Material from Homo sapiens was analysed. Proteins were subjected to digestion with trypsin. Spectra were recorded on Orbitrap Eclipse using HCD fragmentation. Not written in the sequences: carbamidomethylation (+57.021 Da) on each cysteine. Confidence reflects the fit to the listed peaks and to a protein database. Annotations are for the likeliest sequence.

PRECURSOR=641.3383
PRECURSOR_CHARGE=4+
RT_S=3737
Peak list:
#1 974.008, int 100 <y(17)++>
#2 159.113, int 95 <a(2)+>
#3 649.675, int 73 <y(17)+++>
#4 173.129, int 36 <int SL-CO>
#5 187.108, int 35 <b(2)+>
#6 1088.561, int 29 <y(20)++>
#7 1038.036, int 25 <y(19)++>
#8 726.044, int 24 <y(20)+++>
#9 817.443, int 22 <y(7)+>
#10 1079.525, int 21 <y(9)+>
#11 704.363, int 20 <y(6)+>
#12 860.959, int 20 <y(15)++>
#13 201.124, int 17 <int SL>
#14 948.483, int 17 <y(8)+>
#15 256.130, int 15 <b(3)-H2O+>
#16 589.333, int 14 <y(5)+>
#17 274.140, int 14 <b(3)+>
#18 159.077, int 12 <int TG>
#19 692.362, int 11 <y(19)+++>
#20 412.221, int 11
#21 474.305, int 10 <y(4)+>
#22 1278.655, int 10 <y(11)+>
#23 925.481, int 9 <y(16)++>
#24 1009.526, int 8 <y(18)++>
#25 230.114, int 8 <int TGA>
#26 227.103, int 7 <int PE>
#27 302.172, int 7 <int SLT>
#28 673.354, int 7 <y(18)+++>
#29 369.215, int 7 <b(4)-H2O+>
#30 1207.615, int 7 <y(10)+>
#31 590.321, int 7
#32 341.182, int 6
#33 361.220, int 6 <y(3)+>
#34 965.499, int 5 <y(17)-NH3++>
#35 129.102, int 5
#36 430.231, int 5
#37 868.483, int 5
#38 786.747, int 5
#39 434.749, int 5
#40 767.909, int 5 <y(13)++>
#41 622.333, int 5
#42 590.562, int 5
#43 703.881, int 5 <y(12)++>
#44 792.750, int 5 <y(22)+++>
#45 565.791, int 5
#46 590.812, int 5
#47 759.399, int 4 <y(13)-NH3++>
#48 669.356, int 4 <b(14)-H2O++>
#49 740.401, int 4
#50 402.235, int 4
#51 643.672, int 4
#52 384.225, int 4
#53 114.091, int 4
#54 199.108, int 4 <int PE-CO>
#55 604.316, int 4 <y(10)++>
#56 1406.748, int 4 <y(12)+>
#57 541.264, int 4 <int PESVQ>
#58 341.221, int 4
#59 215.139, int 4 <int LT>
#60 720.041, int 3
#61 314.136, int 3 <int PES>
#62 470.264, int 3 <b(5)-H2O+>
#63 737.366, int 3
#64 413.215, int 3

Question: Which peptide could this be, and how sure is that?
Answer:
#1 SVSLTGAPESVQKAKMMLDDIVSR 99%

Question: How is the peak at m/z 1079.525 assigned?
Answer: It is y(9)+ at m/z 1079.525: the last 9 residues (MMLDDIVSR), charge 1+.